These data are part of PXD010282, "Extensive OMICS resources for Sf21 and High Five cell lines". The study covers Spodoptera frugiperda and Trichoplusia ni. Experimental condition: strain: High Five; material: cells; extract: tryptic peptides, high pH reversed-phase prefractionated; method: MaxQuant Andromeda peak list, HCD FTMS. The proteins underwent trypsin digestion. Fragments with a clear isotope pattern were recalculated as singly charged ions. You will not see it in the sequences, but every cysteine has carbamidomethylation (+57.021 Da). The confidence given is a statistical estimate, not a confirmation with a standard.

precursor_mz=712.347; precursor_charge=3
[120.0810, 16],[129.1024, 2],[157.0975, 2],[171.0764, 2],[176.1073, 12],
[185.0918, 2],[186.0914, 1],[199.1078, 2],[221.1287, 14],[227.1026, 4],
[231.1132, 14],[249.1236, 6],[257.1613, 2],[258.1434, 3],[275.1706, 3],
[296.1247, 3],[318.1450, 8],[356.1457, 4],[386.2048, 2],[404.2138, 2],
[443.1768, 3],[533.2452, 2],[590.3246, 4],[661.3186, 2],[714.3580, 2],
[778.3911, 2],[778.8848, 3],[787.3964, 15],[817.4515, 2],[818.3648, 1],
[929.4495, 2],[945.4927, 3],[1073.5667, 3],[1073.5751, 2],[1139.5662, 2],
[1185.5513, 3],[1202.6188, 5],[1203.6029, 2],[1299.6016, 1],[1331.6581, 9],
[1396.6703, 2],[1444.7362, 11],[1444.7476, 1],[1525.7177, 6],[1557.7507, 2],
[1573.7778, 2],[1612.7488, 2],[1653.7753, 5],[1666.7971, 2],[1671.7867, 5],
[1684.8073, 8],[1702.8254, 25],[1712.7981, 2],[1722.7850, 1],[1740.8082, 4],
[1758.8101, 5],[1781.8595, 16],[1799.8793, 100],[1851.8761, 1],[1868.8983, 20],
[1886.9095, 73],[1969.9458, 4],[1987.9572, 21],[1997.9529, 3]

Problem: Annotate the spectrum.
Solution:
ion	m/z
y2	275.1706
y3	404.2138
y5	661.3186
y8	1073.5667
y9	1202.6188
y10	1331.6581
y11	1444.7362
y12	1573.7778
y12++	787.3964
y13	1702.8254
y14	1799.8793
y15	1886.9095
y16	1987.9572
b2	249.1236
y1-H2O	129.1024
y2-H2O	257.1613
y2-NH3	258.1434
y3-H2O	386.2048
y11-NH3++	714.3580
y12-H2O++	778.3911
y12-NH3++	778.8848
y13-H2O	1684.8073
y14-H2O	1781.8595
y15-H2O	1868.8983
y16-H2O	1969.9458
b2-H2O	231.1132
b3-H2O	318.1450
a2	221.1287
SP-CO internal	157.0975
SP internal	185.0918
PE-CO internal	199.1078
PE internal	227.1026
PEE internal	356.1457
SPEE internal	443.1768
F immonium	120.0810

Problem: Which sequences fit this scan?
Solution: FTSPEELEEQRKQEEQK (99%)

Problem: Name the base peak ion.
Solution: m/z 1799.8793, ion y14, the last 14 residues (PEELEEQRKQEEQK), charge 1+.

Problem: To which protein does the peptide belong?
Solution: 28 kDa heat- and acid-stable phosphoprotein (LOC118264531, A0A9R0EGQ1, Spodoptera frugiperda), residues 16 to 32 (not unique: other genes encoding it, 2).

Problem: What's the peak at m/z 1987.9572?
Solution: The signal at m/z 1987.9572 corresponds to y16, namely the last 16 residues (TSPEELEEQRKQEEQK), charge 1+.

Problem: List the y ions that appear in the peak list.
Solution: y2, y3, y5, y8, y9, y10, y11, y12, y13, y14, y15 and y16.